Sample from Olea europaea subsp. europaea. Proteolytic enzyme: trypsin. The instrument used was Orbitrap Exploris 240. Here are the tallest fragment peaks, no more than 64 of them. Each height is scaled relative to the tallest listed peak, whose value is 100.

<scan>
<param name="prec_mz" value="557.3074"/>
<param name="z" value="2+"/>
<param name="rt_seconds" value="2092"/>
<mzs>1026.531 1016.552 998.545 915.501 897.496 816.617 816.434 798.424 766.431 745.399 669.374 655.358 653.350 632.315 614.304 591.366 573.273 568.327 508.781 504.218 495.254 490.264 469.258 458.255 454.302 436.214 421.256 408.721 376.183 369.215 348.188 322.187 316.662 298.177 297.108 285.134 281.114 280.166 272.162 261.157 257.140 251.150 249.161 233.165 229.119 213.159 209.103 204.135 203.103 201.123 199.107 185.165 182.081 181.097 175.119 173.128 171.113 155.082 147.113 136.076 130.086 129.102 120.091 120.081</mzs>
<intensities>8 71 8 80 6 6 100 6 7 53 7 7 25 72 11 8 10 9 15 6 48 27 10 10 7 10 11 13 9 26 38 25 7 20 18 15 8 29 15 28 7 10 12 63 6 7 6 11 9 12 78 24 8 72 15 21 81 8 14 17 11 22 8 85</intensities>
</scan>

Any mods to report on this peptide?
No, none to report.

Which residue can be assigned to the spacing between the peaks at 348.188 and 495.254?
The separation is 147.066, consistent with phenylalanine (F) at residue mass 147.068.

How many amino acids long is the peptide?
It has 11 residues.

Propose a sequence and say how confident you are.
PTVALHFSGGK
Match confidence: 99%

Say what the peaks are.
120.081  imm F
129.102  y1-H2O
130.086  y1-NH3
147.113  y1
171.113  a2
173.128  internal TV-CO
181.097  b2-H2O
199.107  b2
201.123  internal TV
204.135  y2
251.150  internal LH
257.140  internal HF-CO
261.157  y3
272.162  internal TVA
280.166  b3-H2O
285.134  internal HF
298.177  b3
316.662  y6^2
322.187  internal ALH
348.188  y4
369.215  b4
408.721  y8^2
421.256  internal VALH
458.255  y9^2
469.258  internal ALHF
495.254  y5
508.781  y10^2
614.304  y6-H2O
632.315  y6
745.399  y7
766.431  b7
798.424  y8-H2O
816.434  y8
897.496  y9-H2O
915.501  y9
998.545  y10-H2O
1016.552  y10